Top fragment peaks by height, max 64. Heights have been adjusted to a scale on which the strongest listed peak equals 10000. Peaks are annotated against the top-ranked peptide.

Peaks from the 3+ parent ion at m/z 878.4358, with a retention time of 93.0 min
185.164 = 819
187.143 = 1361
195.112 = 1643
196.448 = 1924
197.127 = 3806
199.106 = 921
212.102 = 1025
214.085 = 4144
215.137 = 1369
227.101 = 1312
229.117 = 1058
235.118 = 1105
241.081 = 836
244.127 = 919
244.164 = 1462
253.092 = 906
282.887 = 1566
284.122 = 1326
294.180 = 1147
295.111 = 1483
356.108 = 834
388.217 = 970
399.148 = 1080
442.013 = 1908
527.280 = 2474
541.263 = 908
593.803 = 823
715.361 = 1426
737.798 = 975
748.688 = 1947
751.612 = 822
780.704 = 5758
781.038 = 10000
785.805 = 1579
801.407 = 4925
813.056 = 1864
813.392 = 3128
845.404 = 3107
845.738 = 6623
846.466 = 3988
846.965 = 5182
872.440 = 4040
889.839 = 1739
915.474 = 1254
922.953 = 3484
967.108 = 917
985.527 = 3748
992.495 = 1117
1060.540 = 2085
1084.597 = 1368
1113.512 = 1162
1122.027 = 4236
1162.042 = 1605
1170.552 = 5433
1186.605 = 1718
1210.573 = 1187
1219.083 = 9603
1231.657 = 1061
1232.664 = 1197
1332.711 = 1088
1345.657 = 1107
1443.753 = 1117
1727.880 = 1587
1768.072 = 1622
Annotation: y2 at 244.164, y4 at 388.217, y16^2+ at 922.953, y20^2+ at 1122.027, y21^2+ at 1170.552, y21^3+ at 780.704, y22^2+ at 1219.083, y22^3+ at 813.056, y23^3+ at 845.404, b2 at 197.127, b3 at 294.180, y20-NH3^2+ at 1113.512, y21-NH3^2+ at 1162.042, y22-NH3^2+ at 1210.573, internal-VSG at 244.127, internal-PGE at 284.122, internal-PGED at 399.148, y21^3+ M+1 at 781.038, y22^3+ M+1 at 813.392, y23^3+ M+1 at 845.738
Rank 1: VPPPPGEDIRESWQNEEVSVSGPK 90%
Modifications: none | Matched intensity: 47% | Bonds covered: 7 of 23 | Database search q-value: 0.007 | Source protein: Splicing factor 3b, subunit 2 (SF3B2, A0A671VAC5) | Residues: 221-244 | Observed mass: 2632.286 Da | Order not shown by the fragments: P5-D8, I9-V20, S21-G22, P23-K24

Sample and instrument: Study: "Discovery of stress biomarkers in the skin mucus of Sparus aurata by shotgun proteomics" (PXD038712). Source organism: Sparus aurata. Sample conditions: material: skin mucus; treatment: hypoxia. Protease for the digest: trypsin. What were the spectra measured on? Q Exactive.